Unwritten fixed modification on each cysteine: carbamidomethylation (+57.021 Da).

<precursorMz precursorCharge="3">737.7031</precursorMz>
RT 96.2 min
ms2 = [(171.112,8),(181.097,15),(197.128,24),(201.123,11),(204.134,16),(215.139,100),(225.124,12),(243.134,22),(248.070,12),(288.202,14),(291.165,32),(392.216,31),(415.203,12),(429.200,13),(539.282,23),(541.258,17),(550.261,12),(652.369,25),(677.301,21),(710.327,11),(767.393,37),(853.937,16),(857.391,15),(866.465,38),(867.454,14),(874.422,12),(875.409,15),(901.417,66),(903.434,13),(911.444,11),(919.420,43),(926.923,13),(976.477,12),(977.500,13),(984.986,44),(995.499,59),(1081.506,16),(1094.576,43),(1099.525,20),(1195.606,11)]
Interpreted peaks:
215.139  a2+
901.417  b8-H2O+
995.499  y9+
984.986  y18++
919.420  b8+
1094.576  y10+
866.465  y8+
767.393  y7+
291.165  y3+
392.216  y4+
652.369  y6+
539.282  y5+
243.134  b2+
1099.525  b10-H2O+
853.937  y16++
204.134  y2+
977.500  y9-H2O+
976.477  y18-NH3++
415.203  internal SRGN
225.124  b2-H2O+
550.261  b10-H2O++
201.123  internal TV
911.444  y17++
1195.606  y11+
Candidate: EIFDSRGNPTVEVDLFTSKG (99%)
Error: +0.9 ppm | Matched intensity: 75% | Cleavages seen: 14 of 19 | Source protein: Alpha-enolase (ENO1, P06733) | Organism: Homo sapiens | Observed mass: 2210.087 Da

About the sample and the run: The sample was sourced from Homo sapiens. Sample details: material: extracellular vesicles from monocyte-derived macrophages. Fragmentation was carried out by HCD.